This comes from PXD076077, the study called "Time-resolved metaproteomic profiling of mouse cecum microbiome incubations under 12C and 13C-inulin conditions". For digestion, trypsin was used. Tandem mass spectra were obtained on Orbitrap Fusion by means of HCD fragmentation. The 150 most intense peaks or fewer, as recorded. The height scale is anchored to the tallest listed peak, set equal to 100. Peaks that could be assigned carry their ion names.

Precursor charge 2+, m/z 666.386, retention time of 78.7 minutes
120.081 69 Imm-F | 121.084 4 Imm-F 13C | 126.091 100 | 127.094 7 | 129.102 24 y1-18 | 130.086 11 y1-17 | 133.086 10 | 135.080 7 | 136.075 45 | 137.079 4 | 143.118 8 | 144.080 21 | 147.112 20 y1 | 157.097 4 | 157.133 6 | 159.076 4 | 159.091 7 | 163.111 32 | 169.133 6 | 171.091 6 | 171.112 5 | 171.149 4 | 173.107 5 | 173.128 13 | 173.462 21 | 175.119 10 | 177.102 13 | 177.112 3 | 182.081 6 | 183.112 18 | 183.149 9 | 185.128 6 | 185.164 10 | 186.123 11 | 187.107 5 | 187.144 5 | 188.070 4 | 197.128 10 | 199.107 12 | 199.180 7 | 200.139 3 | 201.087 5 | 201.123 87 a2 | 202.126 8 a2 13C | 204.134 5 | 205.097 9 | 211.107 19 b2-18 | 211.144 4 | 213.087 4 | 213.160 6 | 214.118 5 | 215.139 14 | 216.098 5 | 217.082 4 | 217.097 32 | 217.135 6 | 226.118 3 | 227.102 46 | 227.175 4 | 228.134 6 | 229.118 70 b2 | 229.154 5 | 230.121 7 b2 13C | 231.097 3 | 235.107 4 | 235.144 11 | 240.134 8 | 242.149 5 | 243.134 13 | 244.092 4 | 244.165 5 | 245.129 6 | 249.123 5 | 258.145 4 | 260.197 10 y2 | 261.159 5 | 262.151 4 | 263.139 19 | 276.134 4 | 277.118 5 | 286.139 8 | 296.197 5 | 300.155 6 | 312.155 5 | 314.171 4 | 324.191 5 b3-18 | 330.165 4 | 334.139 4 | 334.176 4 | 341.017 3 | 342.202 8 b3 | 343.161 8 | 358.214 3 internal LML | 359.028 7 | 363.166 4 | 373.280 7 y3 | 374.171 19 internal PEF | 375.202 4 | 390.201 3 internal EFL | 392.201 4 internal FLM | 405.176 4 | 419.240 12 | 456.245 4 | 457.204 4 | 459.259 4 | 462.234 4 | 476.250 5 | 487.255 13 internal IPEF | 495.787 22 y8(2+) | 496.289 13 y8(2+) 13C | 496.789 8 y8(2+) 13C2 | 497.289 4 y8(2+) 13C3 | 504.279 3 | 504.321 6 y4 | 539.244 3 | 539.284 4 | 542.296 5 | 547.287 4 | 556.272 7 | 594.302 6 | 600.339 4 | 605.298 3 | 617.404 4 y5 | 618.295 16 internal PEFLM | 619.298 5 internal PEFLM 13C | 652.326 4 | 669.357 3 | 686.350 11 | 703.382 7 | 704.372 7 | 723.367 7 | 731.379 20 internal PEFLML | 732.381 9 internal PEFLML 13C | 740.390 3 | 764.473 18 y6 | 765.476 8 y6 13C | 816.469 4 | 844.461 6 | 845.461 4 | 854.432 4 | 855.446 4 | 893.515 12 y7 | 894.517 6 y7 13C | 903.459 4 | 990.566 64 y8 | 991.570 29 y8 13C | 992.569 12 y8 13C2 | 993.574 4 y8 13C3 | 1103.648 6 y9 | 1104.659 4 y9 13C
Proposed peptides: {"EVIPEFLMLLK": "99%"}
Modifications: none | Molecular formula: C64H106N12O16S | Monoisotopic mass: 1330.7570 Da | Bond coverage: 9 of 10 | Residues whose order the peaks leave open: E1-V2